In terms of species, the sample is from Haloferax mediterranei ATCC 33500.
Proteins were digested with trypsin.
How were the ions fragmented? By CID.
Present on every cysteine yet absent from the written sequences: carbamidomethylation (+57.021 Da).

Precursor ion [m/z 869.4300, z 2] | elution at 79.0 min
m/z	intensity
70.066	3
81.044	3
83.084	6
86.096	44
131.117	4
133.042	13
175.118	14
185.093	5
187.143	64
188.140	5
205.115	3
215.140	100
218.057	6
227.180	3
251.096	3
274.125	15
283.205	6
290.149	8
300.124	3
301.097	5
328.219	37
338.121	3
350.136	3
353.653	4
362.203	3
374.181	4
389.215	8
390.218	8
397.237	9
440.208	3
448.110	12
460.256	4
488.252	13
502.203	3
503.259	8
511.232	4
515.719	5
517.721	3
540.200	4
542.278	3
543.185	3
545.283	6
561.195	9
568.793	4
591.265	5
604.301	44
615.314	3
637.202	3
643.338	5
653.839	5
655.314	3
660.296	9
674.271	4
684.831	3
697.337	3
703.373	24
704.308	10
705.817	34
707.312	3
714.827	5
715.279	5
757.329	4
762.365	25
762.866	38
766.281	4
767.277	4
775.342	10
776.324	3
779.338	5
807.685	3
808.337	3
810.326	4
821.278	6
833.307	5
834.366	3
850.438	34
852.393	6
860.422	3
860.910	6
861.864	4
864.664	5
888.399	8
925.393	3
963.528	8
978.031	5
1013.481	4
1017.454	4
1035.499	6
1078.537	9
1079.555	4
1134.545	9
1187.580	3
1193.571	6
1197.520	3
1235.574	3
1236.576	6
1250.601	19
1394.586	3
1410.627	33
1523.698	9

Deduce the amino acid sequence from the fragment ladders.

A neutral mass of 1736.845 Da follows from the precursor at m/z 869.4300 with charge 2+.

Beginning at water plus a proton (19.018), read the y ions from the C-terminus:
y1 175.118: +156.100 = R
y2 290.149: +115.031 = D
y3 389.215: +99.066 = V
y4 503.259: +114.044 = N
y5 604.301: +101.042 = T
y6 703.373: +99.072 = V
y7 850.438: +147.065 = F
y8 963.528: +113.090 = L/I
y9 1078.537: +115.009 = D
y10 1193.571: +115.034 = D
y11 1250.601: +57.030 = G
y12 1410.627: +160.026 = C(+57.02)
y13 1523.698: +113.071 = L/I
End of the y ladder to MH+: 214.15 = an unread stretch

For the b series, read from the N-terminus and start from a proton (1.007):
b2 215.140: +214.133 = a mass that would fit L/I + T
b3 328.219: +113.079 = L/I
b4 488.252: +160.033 = C(+57.02)
b5 545.283: +57.031 = G
b6 660.296: +115.013 = D
b7 775.342: +115.046 = D
b9 1035.499: +260.157 = a mass that would fit F + L/I

So far the sequence reads (214.133 Da)LCGDDLFVTNVDR, with masses in place of the unread parts. Read L as L or I.

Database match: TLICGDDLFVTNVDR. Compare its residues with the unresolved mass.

214.133 = TL (calculated 214.132)
Its calculated mass is 1736.840 Da, and the precursor gives 1736.845.

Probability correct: 0.99
Labelled peaks: Imm-L/I at 86.10, Imm-C(cam) at 133.04, y1+ at 175.12, a2+ at 187.14, b2+ at 215.14, int(CG) at 218.06, y2+ at 290.15, b3+ at 328.22, y3+ at 389.22, int(CGDD) at 448.11, a4+ at 460.26, b4+ at 488.25, y4+ at 503.26, b5+ at 545.28, y5+ at 604.30, b6+ at 660.30, y6+ at 703.37, y12++ at 705.82, b7-H2O+ at 757.33, y13++ at 762.37, y13++ 13C at 762.87, b7+ at 775.34, y7+ at 850.44, prec-H2O++ at 860.42, prec-NH3++ at 860.91, b8+ at 888.40, y8+ at 963.53, b9-H2O+ at 1017.45, b9+ at 1035.50, y9+ at 1078.54, b10+ at 1134.55, y10+ at 1193.57, b11+ at 1235.57, y11+ at 1250.60, y12+ at 1410.63, y13+ at 1523.70